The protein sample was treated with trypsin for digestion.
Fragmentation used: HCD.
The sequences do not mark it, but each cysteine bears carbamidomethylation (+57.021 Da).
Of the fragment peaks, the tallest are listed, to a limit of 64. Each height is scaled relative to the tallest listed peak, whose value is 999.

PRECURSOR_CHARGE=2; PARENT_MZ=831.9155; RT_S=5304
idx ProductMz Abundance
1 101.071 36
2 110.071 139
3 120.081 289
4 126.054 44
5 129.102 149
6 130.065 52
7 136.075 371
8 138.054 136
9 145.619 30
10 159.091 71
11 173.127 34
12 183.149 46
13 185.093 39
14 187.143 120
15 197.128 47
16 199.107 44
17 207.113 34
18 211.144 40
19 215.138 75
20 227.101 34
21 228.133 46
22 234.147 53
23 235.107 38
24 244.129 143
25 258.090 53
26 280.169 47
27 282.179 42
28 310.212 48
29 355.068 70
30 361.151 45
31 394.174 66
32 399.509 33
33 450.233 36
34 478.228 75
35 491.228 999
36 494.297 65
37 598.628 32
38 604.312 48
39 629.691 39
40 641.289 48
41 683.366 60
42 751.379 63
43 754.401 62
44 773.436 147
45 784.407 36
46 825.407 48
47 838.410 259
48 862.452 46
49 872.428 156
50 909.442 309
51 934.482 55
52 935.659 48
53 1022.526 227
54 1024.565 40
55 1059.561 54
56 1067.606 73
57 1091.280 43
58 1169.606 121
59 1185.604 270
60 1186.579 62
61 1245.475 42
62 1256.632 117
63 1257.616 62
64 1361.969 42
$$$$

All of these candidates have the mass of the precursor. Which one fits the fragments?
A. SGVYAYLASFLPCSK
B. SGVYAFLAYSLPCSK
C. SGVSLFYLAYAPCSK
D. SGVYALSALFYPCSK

Answer: A

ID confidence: 99%
Peaks accounted for: 120.08 = immonium F | 129.10 = y1-H2O | 136.08 = immonium Y | 183.15 = int LP-CO | 207.11 = int YA-CO | 211.14 = int LP | 234.15 = y2 | 235.11 = int YA | 244.13 = b3 | 258.09 = int PC | 394.17 = y3 | 450.23 = a5 | 478.23 = b5 | 491.23 = y4 | 604.31 = y5 | 641.29 = b6 | 751.38 = y6 | 825.41 = b8 | 838.41 = y7 | 909.44 = y8 | 1022.53 = y9 | 1185.60 = y10 | 1256.63 = y11